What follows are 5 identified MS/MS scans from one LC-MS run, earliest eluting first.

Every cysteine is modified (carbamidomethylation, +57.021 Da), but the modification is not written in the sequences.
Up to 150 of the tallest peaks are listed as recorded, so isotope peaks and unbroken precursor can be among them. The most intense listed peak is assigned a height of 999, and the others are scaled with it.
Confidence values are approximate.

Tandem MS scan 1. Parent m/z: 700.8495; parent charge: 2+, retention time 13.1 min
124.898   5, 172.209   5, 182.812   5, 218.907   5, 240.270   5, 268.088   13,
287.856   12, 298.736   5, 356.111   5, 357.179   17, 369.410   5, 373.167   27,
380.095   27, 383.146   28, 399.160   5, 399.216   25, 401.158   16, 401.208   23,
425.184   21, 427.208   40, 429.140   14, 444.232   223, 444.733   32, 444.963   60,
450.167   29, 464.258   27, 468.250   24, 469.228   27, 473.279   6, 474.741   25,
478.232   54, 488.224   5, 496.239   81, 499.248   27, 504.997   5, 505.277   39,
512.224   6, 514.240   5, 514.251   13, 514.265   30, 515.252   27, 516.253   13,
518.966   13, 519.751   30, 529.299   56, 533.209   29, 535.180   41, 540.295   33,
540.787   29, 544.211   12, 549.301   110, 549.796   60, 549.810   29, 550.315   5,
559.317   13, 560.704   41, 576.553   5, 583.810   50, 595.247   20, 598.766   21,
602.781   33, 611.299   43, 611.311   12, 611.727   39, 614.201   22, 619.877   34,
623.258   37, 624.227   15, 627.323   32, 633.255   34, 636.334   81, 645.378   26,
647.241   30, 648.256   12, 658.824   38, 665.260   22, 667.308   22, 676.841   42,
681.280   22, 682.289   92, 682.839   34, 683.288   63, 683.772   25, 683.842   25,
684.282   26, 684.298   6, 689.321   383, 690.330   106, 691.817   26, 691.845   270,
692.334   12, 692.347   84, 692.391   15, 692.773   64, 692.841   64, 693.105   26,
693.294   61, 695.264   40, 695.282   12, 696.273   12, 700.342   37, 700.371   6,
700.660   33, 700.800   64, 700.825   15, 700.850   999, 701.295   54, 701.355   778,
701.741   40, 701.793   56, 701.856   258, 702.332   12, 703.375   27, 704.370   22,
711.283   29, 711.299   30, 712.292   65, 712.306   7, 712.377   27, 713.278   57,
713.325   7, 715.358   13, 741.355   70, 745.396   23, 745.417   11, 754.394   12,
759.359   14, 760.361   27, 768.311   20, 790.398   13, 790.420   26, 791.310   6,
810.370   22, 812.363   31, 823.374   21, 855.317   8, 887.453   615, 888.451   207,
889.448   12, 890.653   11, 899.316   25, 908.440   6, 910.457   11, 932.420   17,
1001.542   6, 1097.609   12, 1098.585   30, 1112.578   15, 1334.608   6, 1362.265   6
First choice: ESSPIPSPTSDRK (confidence 98%)
Peak labels: y(3)-NH3 = 401.208; y(8)^2+ = 444.232; y(8)^2+ M+1 = 444.733; b(5)-H2O = 496.239; y(4) = 505.277; b(5) = 514.251; y(10)-H2O^2+ = 540.295; y(10)-NH3^2+ = 540.787; y(10)^2+ = 549.301; y(11)-H2O^2+ = 583.810; b(6) = 611.299; y(12)-H2O^2+ = 627.323; y(12)^2+ = 636.334; precursor-H2O^2+ = 691.845; precursor-NH3^2+ = 692.334; precursor-H2O^2+ M+1 = 692.347; precursor^2+ = 700.850; precursor^2+ M+1 = 701.355; precursor^2+ M+2 = 701.856; y(6) = 703.375; y(7) = 790.398; y(8) = 887.453; y(8) M+1 = 888.451; y(8) M+2 = 889.448; y(10) = 1097.609

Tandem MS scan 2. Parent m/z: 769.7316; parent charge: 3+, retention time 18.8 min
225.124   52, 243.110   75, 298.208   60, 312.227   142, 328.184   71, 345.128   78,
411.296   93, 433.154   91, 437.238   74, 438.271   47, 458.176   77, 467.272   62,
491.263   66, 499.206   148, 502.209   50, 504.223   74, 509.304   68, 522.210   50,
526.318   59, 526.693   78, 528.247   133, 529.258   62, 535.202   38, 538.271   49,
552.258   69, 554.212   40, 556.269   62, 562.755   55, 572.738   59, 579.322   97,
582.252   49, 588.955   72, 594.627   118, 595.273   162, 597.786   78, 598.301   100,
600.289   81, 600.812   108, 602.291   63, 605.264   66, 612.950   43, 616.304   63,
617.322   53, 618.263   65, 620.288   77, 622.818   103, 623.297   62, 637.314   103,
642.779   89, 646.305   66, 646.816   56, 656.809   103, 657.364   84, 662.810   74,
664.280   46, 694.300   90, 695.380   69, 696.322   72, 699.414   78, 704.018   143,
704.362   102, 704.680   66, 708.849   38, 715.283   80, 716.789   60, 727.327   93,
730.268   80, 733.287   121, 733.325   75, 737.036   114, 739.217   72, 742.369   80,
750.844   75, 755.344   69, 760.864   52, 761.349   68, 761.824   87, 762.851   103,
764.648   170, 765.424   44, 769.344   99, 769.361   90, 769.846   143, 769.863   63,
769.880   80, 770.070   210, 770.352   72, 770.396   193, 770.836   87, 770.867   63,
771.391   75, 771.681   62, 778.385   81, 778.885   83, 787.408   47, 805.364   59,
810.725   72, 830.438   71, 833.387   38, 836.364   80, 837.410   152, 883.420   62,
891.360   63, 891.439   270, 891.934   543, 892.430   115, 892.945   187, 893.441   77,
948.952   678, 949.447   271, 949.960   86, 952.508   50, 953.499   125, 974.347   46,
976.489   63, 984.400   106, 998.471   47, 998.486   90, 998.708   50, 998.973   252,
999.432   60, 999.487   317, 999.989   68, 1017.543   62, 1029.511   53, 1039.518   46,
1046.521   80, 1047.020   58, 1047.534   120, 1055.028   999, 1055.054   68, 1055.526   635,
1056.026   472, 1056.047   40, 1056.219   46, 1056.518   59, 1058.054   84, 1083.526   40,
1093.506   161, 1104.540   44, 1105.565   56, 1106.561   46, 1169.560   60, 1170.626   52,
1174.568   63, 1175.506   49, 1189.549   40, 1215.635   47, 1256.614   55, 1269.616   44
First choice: VVIVDPETNKEMSVQEAYKK (confidence 90%)
Peak labels: b(3) = 312.227; int IVD = 328.184; b(4) = 411.296; y(3) = 438.271; y(4) = 509.304; b(5) = 526.318; y(13)^2+ = 778.385; y(13)^2+ M+1 = 778.885; y(15)^2+ = 891.439; y(15)^2+ M+1 = 891.934; y(15)^2+ M+2 = 892.430; y(16)^2+ = 948.952; y(16)^2+ M+1 = 949.447; y(8) = 952.508; y(17)^2+ = 998.486; y(18)-NH3^2+ = 1046.521; y(18)-NH3^2+ M+1 = 1047.020; y(18)^2+ = 1055.028; y(18)^2+ M+1 = 1055.526; y(18)^2+ M+2 = 1056.026; y(18)^2+ M+3 = 1056.518

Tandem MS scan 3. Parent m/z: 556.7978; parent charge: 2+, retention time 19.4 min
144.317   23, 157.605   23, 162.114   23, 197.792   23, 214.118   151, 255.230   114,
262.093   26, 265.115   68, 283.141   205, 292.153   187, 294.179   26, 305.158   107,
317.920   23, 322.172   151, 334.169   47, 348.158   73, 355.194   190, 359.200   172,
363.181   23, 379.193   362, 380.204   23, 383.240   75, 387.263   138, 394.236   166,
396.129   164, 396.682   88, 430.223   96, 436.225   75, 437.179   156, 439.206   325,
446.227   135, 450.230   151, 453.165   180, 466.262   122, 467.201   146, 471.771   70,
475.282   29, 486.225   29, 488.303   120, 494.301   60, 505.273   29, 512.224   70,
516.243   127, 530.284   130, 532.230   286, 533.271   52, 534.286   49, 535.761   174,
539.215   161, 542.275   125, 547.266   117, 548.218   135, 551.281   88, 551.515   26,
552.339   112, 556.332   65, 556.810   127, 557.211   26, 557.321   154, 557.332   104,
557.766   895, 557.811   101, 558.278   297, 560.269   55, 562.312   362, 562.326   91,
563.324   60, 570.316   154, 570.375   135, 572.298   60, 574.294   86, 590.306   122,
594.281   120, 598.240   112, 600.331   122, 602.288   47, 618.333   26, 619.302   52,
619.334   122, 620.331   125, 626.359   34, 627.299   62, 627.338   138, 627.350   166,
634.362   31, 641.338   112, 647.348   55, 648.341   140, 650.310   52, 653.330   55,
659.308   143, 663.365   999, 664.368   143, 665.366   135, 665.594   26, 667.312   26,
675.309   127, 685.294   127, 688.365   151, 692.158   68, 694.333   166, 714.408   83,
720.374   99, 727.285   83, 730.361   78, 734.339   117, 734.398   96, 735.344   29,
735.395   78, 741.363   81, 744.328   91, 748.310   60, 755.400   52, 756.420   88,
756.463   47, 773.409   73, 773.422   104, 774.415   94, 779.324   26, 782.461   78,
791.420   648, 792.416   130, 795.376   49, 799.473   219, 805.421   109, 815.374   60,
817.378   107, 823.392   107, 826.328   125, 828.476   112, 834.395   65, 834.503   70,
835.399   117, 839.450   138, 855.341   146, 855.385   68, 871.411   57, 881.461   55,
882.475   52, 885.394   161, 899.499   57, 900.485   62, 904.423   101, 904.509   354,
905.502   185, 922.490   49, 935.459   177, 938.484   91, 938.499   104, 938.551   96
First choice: (pyro)-QPLGATSGASLK (confidence 90%)
Peak labels: a(3) = 294.179; b(3) = 322.172; b(4) = 379.193; b(5) = 450.230; y(5) = 475.282; b(6)-H2O = 533.271; b(6) = 551.281; y(6) = 562.326; y(6) M+1 = 563.324; y(7) = 663.365; y(7) M+1 = 664.368; y(8) = 734.398; y(8) M+1 = 735.395; y(9)-H2O = 773.409; y(9) = 791.420; b(10)-H2O = 835.399; y(10) = 904.509

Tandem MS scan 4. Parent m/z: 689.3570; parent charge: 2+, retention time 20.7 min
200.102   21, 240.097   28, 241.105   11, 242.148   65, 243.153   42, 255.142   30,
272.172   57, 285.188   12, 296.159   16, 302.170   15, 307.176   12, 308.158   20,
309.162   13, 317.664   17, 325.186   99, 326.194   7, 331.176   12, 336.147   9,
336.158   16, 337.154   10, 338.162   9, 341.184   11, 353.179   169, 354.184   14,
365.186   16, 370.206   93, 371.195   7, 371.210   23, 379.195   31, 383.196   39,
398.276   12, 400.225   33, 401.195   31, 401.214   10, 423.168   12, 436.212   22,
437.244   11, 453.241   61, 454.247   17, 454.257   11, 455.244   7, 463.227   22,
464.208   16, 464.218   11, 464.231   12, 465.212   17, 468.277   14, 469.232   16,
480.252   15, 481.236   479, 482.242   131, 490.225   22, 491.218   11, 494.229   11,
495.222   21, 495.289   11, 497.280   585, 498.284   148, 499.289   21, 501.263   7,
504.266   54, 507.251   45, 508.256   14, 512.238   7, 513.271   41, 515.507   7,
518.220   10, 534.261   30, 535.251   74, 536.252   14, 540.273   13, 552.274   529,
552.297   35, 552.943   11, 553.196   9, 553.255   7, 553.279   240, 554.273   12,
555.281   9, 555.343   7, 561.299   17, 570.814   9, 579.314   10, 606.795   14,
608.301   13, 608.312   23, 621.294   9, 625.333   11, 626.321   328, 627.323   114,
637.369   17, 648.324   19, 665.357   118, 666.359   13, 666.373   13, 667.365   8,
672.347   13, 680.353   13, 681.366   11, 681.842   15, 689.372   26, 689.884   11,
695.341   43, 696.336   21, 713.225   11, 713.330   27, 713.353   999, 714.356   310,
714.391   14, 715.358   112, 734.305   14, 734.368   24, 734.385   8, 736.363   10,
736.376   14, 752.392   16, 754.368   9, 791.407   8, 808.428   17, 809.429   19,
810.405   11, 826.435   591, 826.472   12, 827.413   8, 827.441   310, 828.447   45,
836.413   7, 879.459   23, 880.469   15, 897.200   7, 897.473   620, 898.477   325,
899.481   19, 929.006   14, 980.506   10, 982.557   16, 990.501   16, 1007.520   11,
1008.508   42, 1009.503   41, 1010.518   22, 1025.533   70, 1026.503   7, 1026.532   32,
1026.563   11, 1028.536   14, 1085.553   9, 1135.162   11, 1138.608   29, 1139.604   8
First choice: (pyro)-QQLQALSEPQPR (confidence 99%)
Peak labels: int QA = 200.102; b(2) = 240.097; int QL = 242.148; y(2)-NH3 = 255.142; y(2) = 272.172; a(3) = 325.186; b(3) = 353.179; b(3) M+1 = 354.184; int QLQ = 370.206; int QLQ M+1 = 371.210; y(3) = 400.225; a(4) = 453.241; a(4) M+1 = 454.247; b(4)-H2O = 463.227; b(4)-NH3 = 464.208; b(4)-H2O M+1 = 464.231; y(4)-NH3 = 480.252; b(4) = 481.236; b(4) M+1 = 482.242; y(4) = 497.280; y(4) M+1 = 498.284; y(4) M+2 = 499.289; y(9)-H2O^2+ = 504.266; y(9)^2+ = 513.271; b(5)-H2O = 534.261; b(5)-NH3 = 535.251; b(5)-NH3 M+1 = 536.252; b(5) = 552.274; y(10)-NH3^2+ = 561.299; y(5)-H2O = 608.312; y(5) = 626.321; y(5) M+1 = 627.323; b(6) = 665.357; b(6) M+1 = 666.359; b(6) M+2 = 667.365; precursor-H2O^2+ = 680.353; y(6)-H2O = 695.341; y(6) = 713.353; y(6) M+1 = 714.356; y(6) M+2 = 715.358; b(7)-H2O = 734.385; b(7) = 752.392; y(7)-H2O = 808.428; y(7) = 826.435; y(7) M+1 = 827.441; y(7) M+2 = 828.447; y(8)-H2O = 879.459; y(8)-H2O M+1 = 880.469; y(8) = 897.473; y(8) M+1 = 898.477; y(8) M+2 = 899.481; y(9)-H2O = 1007.520; y(9)-NH3 = 1008.508; y(9)-NH3 M+1 = 1009.503; y(9) = 1025.533; y(9) M+1 = 1026.532; y(10) = 1138.608; y(10) M+1 = 1139.604

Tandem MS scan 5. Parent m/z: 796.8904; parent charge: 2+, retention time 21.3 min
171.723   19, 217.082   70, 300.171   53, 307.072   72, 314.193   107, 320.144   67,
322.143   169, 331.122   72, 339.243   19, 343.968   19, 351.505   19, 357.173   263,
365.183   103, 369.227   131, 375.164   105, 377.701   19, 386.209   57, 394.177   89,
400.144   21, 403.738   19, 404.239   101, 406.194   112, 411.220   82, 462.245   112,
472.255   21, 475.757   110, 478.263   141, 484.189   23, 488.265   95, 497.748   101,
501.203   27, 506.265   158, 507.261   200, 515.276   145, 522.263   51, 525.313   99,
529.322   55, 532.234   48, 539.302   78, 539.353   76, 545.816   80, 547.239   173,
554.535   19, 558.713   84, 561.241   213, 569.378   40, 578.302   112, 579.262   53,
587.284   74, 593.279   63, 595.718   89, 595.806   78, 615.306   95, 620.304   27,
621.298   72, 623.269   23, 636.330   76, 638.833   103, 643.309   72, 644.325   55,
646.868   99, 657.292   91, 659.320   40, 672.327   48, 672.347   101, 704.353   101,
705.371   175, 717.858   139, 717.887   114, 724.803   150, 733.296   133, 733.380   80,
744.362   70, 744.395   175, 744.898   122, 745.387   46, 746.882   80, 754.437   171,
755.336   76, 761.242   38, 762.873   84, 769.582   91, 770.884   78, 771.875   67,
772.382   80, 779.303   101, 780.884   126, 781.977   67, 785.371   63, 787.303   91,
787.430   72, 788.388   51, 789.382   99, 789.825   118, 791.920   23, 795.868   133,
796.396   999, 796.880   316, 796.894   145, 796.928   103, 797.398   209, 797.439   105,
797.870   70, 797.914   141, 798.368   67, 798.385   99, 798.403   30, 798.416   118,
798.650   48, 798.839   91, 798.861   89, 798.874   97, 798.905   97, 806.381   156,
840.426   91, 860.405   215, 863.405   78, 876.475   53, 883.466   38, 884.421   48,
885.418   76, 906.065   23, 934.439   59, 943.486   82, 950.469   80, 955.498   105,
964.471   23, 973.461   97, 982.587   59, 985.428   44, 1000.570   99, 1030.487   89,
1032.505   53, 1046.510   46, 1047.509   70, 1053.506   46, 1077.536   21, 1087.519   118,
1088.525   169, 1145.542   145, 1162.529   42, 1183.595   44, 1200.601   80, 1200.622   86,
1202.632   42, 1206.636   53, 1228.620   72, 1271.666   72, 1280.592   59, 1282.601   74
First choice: SAYALGGLGSGICPNR (confidence 90%)
Peak labels: b(3) = 322.143; b(4)-H2O = 375.164; y(3) = 386.209; a(5) = 478.263; b(5) = 506.265; b(7) = 620.304; y(13)^2+ = 636.330; y(5) = 659.320; y(14)^2+ = 717.858; b(8) = 733.380; y(15)-H2O^2+ = 744.362; y(7)-H2O = 785.371; precursor-NH3^2+ = 788.388; precursor^2+ = 796.894; precursor^2+ M+1 = 797.398; y(8) = 860.405; y(9)-H2O = 955.498; y(11) = 1087.519; y(12)-NH3 = 1183.595; y(12) = 1200.622; y(13) = 1271.666

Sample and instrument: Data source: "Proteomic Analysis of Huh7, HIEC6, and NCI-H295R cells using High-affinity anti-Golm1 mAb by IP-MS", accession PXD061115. Sample: Homo sapiens. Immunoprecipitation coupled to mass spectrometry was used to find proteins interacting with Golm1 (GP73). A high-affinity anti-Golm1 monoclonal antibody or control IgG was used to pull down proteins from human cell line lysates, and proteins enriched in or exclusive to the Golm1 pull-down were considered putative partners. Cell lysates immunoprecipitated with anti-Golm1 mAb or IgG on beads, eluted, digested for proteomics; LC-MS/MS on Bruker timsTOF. Digested with trypsin. Mass spectrometer used: Bruker Daltonics timsTOF series.